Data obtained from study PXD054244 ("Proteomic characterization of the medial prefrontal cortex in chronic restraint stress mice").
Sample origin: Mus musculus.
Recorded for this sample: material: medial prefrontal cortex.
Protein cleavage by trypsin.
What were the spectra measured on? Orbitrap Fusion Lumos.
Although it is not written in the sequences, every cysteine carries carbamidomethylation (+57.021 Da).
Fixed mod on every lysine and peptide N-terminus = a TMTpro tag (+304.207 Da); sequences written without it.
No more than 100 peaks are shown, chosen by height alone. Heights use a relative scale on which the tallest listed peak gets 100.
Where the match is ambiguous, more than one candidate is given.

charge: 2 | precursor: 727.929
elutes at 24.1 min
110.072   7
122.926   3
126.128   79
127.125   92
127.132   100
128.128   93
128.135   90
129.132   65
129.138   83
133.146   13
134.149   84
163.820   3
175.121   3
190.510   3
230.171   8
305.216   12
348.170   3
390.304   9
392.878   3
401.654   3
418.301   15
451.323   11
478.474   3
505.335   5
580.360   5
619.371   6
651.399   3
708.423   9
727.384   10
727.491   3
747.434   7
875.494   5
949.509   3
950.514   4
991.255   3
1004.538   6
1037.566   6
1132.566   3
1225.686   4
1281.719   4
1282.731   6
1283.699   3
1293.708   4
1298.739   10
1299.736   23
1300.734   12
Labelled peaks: 451.323: y1+, 580.360: y2+, 651.399: y3+, 708.423: y4+, 950.514: y6+, 1037.566: y7+, 418.301: b1+, 505.335: b2+, 619.371: b3+, 747.434: b4+, 875.494: b6+, 1004.538: b7+, 390.304: a1+, 305.216: cleaved tag, 126.128: reporter ion, 127.125: reporter ion, 127.132: reporter ion, 128.128: reporter ion, 128.135: reporter ion, 129.132: reporter ion, 129.138: reporter ion, 133.146: reporter ion, 134.149: reporter ion
Candidate: LSNQGAEK
Reliability: near certain
Not ruled out: none
Theoretical neutral mass: 1453.8386 Da
Intensity explained: 86%
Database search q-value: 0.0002
Protein: Capping protein inhibiting regulator of actin like (Cracdl, E9Q3M9)
Protein's organism: Mus musculus
Order taken from the database: none